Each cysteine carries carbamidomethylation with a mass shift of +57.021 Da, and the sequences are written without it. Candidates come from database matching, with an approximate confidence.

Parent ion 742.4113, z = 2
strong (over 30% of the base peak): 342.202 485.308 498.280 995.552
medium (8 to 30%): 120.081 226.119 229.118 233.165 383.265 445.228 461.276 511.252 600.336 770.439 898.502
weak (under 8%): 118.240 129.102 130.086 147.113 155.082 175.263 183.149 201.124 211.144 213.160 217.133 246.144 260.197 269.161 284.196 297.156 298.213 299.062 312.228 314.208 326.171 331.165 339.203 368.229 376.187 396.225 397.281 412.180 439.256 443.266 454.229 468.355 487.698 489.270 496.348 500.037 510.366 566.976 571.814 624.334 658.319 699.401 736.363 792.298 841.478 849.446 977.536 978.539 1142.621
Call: LDLFPGAAVDPQLK
Confidence: secure, 99%
Precursor mass error: -0.1 ppm
Bond coverage: 11 of 13
Precursor neutral mass: 1482.808 Da
Fragment annotation: 120.081 (imm(F)); 129.102 (y(1)-H2O); 130.086 (y(1)-NH3); 147.113 (y(1)); 155.082 (internal-PG); 201.124 (a(2)); 226.119 (internal-PQ); 229.118 (b(2)); 260.197 (y(2)); 297.156 (internal-PGAA); 314.208 (a(3)); 339.203 (internal-PQL); 342.202 (b(3)); 376.187 (internal-DLF); 396.225 (internal-PGAAV); 454.229 (internal-DPQL); 461.276 (a(4)); 485.308 (y(4)); 489.270 (b(4)); 498.280 (y(10)++); 511.252 (internal-PGAAVD); 571.814 (y(11)++); 600.336 (y(5)); 699.401 (y(6)); 770.439 (y(7)); 841.478 (y(8)); 898.502 (y(9)); 977.536 (y(10)-H2O); 995.552 (y(10)); 1142.621 (y(11))

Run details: Organism: Synechocystis sp. PCC 6803 substr. GT-I. Sample conditions: strain: PCC 6803 substrain GT-I; material: cells; medium: BG-11; setting: turbidostat photobioreactor, artificial day-night light regime, 7% CO2. The sample was digested using trypsin. Run on Q Exactive HF, fragmented with HCD.